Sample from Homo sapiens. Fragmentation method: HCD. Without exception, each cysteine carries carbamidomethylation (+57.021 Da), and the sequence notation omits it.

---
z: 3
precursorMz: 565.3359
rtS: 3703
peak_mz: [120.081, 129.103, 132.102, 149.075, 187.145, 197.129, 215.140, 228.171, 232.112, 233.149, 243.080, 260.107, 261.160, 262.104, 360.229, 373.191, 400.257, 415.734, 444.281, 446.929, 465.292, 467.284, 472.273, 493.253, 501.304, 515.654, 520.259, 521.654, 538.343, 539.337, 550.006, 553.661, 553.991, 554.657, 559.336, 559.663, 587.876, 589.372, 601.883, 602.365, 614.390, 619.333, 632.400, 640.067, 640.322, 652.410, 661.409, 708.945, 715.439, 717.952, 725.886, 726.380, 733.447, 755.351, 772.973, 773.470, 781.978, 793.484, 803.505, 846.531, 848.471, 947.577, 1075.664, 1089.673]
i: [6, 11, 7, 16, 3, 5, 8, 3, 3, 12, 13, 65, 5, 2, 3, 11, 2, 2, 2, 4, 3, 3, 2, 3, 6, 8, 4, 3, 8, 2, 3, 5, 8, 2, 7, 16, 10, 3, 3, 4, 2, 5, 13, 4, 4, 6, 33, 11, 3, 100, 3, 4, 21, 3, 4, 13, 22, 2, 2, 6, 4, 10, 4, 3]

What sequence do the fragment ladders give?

From precursor m/z 565.3359 and charge 3+, the neutral mass comes to 1692.986 Da.

y ladder from the C-terminus, baseline water + proton = 19.018:
y1 132.102: +113.084 = L/I
y2 233.149: +101.047 = T
y ion 632.400: +399.251 = an unassigned stretch
y ion 733.447: +101.047 = T
y ion 846.531: +113.084 = L/I
y ion 947.577: +101.046 = T
y ion 1075.664: +128.087 = K
Delta (MH+ - last y): 618.33 = an unassigned stretch

b series, N-terminal residue first, counted from a proton (1.007):
b2 260.107: +259.100 = perhaps C(+57.02) + V, or M + Q (order unknown)
b3 373.191: +113.084 = L/I
b4 520.259: +147.068 = F
b5 619.333: +99.074 = V
b7 848.471: +229.138 = perhaps K + T (order unknown)

Reading, N- to C-terminus: [gap 259.100]LFVKTLT[gap 399.251]TL (unresolved stretches are given as masses). Each L may be isoleucine.

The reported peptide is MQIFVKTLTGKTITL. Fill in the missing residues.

259.100: MQ, 259.099 by calculation
399.251: GKTI, 399.248 by calculation
Total: 1692.985 Da calculated, 1692.986 Da from the precursor.

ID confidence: very high
Peak assignments: 120.08 [immonium F]; 132.10 [y1]; 215.14 [y2-H2O]; 228.17 [internal VK]; 232.11 [a2]; 233.15 [y2]; 243.08 [b2-NH3]; 260.11 [b2]; 261.16 [internal IF]; 360.23 [internal IFV]; 373.19 [b3]; 400.26 [internal LTGK]; 415.73 [b7-H2O++]; 444.28 [internal KTLT]; 465.29 [y9-H2O++]; 472.27 [b8-H2O++]; 520.26 [b4]; 521.65 [y14+++]; 538.34 [y10++]; 559.34 [prec-H2O+++]; 559.66 [prec-NH3+++]; 587.88 [y11++]; 614.39 [y6-H2O]; 619.33 [b5]; 632.40 [y6]; 652.41 [y12-H2O++]; 661.41 [y12++]; 708.95 [y13-H2O++]; 715.44 [y7-H2O]; 717.95 [y13++]; 733.45 [y7]; 772.97 [y14-H2O++]; 773.47 [y14-NH3++]; 781.98 [y14++]; 846.53 [y8]; 848.47 [b7]; 947.58 [y9]; 1075.66 [y10]